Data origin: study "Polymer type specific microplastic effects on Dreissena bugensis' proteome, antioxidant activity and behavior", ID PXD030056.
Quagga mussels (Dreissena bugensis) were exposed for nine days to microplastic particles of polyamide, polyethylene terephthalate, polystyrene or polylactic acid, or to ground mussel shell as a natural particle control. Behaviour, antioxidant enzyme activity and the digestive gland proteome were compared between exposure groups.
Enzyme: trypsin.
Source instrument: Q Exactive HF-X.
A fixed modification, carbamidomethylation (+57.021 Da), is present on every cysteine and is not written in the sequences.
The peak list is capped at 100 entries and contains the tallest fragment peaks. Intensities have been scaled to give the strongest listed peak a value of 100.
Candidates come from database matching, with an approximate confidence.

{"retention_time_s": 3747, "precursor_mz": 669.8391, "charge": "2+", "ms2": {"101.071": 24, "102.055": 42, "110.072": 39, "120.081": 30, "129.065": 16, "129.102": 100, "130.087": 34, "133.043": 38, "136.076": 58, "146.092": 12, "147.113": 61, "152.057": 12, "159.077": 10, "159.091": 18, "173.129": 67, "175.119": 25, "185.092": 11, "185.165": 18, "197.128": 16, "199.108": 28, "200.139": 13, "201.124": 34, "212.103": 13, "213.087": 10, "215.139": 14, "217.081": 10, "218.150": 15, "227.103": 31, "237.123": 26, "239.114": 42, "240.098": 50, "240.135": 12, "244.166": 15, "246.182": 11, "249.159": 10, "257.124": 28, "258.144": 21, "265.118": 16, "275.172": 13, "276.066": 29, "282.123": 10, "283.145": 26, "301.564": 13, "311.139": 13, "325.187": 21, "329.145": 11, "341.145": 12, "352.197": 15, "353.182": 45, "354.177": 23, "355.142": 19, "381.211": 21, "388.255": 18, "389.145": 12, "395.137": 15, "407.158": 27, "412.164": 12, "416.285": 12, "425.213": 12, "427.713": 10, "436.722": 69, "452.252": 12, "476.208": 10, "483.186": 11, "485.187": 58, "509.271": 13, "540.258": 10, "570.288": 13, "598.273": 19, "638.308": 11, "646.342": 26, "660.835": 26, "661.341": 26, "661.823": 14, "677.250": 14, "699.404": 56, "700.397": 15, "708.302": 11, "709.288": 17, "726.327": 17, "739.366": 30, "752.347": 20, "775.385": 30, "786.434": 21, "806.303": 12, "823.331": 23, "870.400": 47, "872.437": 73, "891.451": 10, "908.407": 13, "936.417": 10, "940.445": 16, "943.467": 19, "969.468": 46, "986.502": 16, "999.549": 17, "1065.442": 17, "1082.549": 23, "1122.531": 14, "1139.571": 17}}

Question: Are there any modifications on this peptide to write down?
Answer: None.

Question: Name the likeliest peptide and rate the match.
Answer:
* QQIVMTEQYAK: 99%

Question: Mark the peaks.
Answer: 147.11 y1; 218.15 y2; 381.21 y3; 509.27 y4; 638.31 y5; 739.37 y6; 870.40 y7; 969.47 y8; 1082.55 y9; 257.12 b2; 129.10 y1-H2O; 130.09 y1-NH3; 200.14 y2-H2O; 201.12 y2-NH3; 239.11 b2-H2O; 240.10 b2-NH3; 352.20 b3-H2O; 353.18 b3-NH3; 452.25 b4-NH3; 940.45 b8-H2O; 101.07 a1; 660.84 prec-H2O^2+; 102.06 imm. E; 136.08 imm. Y; 661.34 prec-H2O^2+ isotope

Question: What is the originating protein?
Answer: Uncharacterized protein (DPMN_135828, A0A9D4JD94, Dreissena polymorpha), residues 31 to 41.

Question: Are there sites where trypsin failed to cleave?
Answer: No missed sites.

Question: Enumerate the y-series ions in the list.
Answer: y1, y2, y3, y4, y5, y6, y7, y8 and y9.